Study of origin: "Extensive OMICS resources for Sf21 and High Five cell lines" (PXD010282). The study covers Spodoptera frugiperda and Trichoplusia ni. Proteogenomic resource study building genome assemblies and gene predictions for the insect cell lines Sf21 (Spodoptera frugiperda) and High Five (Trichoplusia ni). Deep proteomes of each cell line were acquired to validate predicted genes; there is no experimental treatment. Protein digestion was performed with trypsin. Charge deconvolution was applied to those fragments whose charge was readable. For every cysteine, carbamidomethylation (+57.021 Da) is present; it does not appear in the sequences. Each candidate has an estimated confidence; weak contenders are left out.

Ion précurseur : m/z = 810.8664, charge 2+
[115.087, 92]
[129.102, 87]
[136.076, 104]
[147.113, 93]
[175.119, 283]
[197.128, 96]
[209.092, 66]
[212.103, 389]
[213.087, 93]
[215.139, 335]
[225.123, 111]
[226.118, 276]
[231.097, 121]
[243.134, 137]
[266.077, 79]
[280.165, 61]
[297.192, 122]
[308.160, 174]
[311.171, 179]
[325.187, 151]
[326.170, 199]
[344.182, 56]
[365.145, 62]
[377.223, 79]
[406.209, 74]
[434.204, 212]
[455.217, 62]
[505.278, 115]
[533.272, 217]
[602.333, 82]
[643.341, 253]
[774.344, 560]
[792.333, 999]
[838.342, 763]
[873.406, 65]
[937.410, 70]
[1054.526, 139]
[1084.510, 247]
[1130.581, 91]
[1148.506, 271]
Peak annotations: 147.113 [y1 +K]; 838.342 [y7]; 937.410 [y8 +V]; 1148.506 [y10 +PN]; 243.134 [b2 +EI]; 344.182 [b3 +T]; 129.102 [y1-H2O]; 774.344 [y7-CH4SO]; 1084.510 [y10-CH4SO]; 225.123 [b2-H2O]; 326.170 [b3-H2O]; 455.217 [b4-H2O]; 215.139 [a2]; 311.171 [int PNV]
Sequence: EITEPNVPGEM[+15.9949]CTK
Probability correct: 90%
Competing matches: nothing close
Mods: oxidation on M11
Theoretical neutral mass: 1619.7171 Da
Error: +0.7 ppm
Bonds covered: 6 of 13
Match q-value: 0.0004
Precursor neutral mass: 1619.718 Da
Residues the ladder does not order: E1-I2, P5-N6, P8-T13